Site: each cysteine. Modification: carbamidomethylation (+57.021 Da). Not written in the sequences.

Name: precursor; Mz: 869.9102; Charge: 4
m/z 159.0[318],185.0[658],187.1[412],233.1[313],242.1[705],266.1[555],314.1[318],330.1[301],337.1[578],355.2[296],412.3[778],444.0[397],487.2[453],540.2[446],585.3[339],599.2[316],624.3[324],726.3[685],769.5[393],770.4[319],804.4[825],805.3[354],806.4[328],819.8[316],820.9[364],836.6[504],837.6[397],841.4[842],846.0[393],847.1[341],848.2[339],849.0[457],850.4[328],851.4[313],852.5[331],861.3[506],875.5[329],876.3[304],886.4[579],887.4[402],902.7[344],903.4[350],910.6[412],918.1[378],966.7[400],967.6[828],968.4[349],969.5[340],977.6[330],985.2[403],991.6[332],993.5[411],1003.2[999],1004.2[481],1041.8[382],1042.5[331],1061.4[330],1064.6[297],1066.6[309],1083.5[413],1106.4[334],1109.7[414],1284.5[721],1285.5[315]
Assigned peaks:
ion	m/z
y1	185.0
y2	242.1
b3	266.1
b4	337.1
y3	355.2
y4	412.3
y5	540.2
y7	726.3
b8	804.4
b8 iso1	805.3
y8	841.4
b17 2+	910.6
b18-H3PO4 2+ or b26 3+	918.1
b19-H3PO4 2+	991.6
y10	1083.5
y13	1284.5
y13 iso1	1285.5
Leading candidate: GAHAPQELPQAK(+8)GS(ph)DDELFLGGSNQDSVQGLGR(+10) (0.98)
Calculated monoisotopic mass: 3475.6124 Da | Intensity explained: 34% | Source protein: Hypermethylated in cancer 2 protein (HIC2, Q96JB3) | Neutral mass: 3475.612 Da

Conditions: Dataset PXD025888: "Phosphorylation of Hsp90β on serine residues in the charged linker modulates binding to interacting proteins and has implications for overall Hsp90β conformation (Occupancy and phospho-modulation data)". Sample from Homo sapiens. The mass spectrometer used for acquisition was Orbitrap Fusion. The fragment scans are low resolution (about ±0.5 m/z).